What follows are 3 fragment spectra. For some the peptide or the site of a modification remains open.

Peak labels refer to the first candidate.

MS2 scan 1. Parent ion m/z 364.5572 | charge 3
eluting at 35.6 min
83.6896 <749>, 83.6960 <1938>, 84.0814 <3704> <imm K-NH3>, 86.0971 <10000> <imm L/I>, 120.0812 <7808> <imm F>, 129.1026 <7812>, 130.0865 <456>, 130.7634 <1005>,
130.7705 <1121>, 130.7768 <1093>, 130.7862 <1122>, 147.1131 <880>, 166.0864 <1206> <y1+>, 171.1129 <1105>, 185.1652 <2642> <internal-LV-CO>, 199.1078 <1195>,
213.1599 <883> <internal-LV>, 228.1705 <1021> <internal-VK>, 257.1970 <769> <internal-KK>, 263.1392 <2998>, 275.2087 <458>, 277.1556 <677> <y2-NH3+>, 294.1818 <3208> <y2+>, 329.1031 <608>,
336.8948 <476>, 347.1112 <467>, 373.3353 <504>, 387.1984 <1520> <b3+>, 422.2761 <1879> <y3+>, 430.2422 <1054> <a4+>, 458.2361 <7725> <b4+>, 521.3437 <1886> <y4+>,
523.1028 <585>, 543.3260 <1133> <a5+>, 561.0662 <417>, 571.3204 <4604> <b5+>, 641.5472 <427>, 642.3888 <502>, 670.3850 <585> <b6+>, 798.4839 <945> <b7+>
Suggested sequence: TREALVKKF 99%

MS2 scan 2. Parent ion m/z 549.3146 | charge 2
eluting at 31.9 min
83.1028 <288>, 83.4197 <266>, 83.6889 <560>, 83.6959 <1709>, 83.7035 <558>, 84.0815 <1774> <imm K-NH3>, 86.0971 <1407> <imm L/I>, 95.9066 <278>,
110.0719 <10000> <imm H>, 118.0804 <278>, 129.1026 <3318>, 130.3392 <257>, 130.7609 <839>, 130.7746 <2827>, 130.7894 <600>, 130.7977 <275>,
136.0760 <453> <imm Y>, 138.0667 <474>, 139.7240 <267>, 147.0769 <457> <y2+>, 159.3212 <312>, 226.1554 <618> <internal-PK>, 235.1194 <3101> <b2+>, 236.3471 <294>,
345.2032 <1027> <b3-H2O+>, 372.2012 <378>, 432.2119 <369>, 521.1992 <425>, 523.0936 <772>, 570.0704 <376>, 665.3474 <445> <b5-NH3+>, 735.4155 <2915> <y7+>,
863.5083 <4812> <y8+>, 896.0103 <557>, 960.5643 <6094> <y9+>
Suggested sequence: HPKYRIGVGA 90%

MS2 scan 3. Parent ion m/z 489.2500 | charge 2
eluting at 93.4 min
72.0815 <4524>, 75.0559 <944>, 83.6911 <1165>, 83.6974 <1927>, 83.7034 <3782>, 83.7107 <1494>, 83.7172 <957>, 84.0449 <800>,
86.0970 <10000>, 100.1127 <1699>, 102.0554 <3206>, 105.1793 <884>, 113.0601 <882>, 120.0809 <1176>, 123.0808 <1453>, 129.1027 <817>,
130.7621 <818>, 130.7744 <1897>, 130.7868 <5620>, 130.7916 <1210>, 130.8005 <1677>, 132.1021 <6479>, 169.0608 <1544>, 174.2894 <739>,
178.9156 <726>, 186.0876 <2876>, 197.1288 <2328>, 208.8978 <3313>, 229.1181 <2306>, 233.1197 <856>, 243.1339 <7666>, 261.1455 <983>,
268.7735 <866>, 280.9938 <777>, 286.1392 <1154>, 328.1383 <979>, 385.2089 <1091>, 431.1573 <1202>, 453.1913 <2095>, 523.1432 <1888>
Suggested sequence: none found

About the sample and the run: The sample originates from Homo sapiens. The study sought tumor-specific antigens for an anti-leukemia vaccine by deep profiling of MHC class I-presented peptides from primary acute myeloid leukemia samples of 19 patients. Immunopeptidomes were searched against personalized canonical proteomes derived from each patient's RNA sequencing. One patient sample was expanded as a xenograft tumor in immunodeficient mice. About 98 million thawed leukemic blasts were snap-frozen. MHC class I peptides were immunopurified and analysed by label-free LC-MS/MS on a Q Exactive HF, mostly in two technical replicates per sample. The sample: material: leukemic blasts; clinical group: acute myeloid leukemia; extract: MHC class I peptides. Which protease was used? None; the peptides were measured undigested. Acquired on Q Exactive HF.